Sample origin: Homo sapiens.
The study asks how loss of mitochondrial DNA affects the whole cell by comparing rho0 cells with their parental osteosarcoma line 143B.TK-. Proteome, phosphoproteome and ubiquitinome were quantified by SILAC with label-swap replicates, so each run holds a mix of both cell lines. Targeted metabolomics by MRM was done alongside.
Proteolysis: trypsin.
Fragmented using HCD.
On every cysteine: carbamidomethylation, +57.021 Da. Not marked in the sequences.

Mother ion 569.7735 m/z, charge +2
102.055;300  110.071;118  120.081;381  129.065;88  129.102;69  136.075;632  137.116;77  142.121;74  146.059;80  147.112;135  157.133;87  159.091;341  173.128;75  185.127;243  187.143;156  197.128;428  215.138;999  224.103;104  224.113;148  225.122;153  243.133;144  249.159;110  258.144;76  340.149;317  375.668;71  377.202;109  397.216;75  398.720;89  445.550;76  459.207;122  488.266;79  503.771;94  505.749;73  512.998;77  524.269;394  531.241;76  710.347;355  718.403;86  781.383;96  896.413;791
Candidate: EIDAWFTEK [0.99]
Modified residues: none; Formula: C53H75N11O17; Error: -1.6 ppm; Intensity explained: 58%; Cleavages seen: 6 of 8; From protein: Zinc fingers and homeoboxes protein 1 (ZHX1, Q9UKY1); Protein's organism: Homo sapiens; Order not fixed by the main ion series: E1-I2, T7-E8
Ion assignments:
* 215.138 = a2
* 896.413 = y7
* 524.269 = y4
* 120.081 = imm. F
* 710.347 = y5
* 159.091 = imm. W
* 340.149 = b3-18
* 102.055 = a1
* 225.122 = b2-18
* 243.133 = b2
* 147.112 = y1
* 377.202 = y3
* 781.383 = y6
* 258.144 = y2-18
* 129.102 = y1-18